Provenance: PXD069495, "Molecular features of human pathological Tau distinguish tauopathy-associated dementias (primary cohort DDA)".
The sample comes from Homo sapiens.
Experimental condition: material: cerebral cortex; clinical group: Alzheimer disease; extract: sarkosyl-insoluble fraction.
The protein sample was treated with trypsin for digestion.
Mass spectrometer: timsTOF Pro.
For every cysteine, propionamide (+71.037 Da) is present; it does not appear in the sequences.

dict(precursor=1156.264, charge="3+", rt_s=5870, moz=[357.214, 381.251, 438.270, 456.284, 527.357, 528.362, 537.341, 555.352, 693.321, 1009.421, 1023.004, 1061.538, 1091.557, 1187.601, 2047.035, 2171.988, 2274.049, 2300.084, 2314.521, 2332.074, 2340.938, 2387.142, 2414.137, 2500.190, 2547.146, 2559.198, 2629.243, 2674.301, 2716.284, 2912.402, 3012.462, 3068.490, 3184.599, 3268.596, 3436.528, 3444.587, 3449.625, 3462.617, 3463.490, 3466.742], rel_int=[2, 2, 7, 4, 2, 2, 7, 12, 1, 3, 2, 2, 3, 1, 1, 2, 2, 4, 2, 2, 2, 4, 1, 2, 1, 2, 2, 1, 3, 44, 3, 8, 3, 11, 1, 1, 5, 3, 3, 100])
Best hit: VVSIGVPVSELLDDPSGPAGSLTSVEFCGGTHLR (90%)
Modified residues: only the fixed ones; Elemental formula: C151H244N40O51S; Calculated mass: 3465.7450 Da; Share of listed intensity explained: 81%; Protein: Alanine--tRNA ligase, cytoplasmic (AARS1, P49588); Position in protein: 696-729; Observed mass: 3465.770 Da; Order not shown by the fragments: S3-I4, P7-V8, D13-R34
Peak annotations: 357.214 [int(VSIG)], 381.251 [b4-18], 438.270 [b5-18], 456.284 [b5], 527.357 [a6], 537.341 [b6-18], 555.352 [b6], 2274.049 [y22], 2387.142 [y23], 2500.190 [y24], 2629.243 [y25], 2716.284 [y26], 2912.402 [y28], 3068.490 [y30], 3268.596 [y32], 3466.742 [prec]